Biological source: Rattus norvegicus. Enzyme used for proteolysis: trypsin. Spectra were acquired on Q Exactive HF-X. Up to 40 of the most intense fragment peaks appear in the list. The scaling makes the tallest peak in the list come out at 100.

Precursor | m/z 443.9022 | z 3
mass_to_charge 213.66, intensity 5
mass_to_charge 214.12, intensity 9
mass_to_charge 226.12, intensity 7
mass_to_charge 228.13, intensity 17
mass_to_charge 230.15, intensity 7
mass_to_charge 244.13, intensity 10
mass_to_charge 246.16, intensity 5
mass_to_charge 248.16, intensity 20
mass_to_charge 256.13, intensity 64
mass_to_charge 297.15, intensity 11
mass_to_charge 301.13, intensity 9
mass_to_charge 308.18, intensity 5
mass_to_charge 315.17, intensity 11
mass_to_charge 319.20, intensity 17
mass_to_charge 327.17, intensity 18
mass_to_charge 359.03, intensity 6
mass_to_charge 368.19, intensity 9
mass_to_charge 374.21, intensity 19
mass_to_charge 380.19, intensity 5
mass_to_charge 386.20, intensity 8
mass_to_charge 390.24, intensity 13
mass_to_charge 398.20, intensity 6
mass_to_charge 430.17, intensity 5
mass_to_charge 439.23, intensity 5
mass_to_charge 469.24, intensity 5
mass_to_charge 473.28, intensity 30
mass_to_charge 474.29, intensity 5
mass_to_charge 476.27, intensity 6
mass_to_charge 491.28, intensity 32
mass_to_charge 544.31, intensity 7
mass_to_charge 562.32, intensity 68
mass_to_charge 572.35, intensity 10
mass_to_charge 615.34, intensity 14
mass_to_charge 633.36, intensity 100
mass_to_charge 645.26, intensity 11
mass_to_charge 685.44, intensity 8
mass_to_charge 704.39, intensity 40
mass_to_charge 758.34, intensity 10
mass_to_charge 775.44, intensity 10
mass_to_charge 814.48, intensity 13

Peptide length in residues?
Residue count: 11.

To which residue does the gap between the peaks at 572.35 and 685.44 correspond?
Difference 113.09, in line with leucine or isoleucine (L/I) (residue mass 113.08).

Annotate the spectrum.
y2 at 246.16, y3 at 374.21, y4 at 473.28, y5 at 572.35, y6 at 685.44, y7 at 814.48, y8++ at 476.27, b5 at 645.26, b6 at 758.34

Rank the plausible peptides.
SQYHELVVQAR
Certainty: confident, 99%
Also possible: none